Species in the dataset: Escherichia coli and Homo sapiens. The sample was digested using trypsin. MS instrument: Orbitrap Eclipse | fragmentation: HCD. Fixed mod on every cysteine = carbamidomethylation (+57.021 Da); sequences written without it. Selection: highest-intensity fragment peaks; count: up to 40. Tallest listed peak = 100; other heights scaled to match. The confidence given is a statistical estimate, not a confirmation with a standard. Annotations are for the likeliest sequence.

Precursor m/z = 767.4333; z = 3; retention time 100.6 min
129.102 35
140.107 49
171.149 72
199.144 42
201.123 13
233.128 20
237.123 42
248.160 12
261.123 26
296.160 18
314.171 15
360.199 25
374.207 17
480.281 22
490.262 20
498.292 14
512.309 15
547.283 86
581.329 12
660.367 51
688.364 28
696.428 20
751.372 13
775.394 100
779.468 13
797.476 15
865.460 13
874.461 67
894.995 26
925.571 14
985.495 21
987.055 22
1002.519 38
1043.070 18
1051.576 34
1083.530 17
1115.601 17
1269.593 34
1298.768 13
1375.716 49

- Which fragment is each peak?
  129.102 (y1-H2O), 171.149 (a2), 199.144 (b2), 233.128 (PY-CO internal), 237.123 (y5-NH3^2), 248.160 (y2), 261.123 (PY internal), 296.160 (EK[Propionyl]-H2O internal), 314.171 (EK[Propionyl] internal), 374.207 (PYI internal), 480.281 (EK[Propionyl]K[Propionyl]-H2O internal), 490.262 (y5), 498.292 (EK[Propionyl]K[Propionyl] internal), 512.309 (b4), 547.283 (y6), 660.367 (y7), 688.364 (y13^2), 696.428 (b5), 775.394 (y8), 779.468 (b6-H2O), 797.476 (b6), 874.461 (y9), 894.995 (y16^2), 925.571 (b7), 985.495 (y10-NH3), 987.055 (y17^2), 1002.519 (y10), 1043.070 (y18-NH3^2), 1051.576 (y18^2), 1115.601 (y11), 1298.768 (b10), 1375.716 (y13)

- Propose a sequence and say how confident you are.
  1. VVEK[Propionyl]K[Propionyl]TKPYIQVDIGGGQTK, probability 85%
2. something else, probability 15%

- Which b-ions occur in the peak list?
  b2, b4, b5, b6, b7 and b10.

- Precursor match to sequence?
  Against the calculated m/z of 767.4335, the error is -0.3 ppm.

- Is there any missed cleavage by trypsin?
  No missed sites.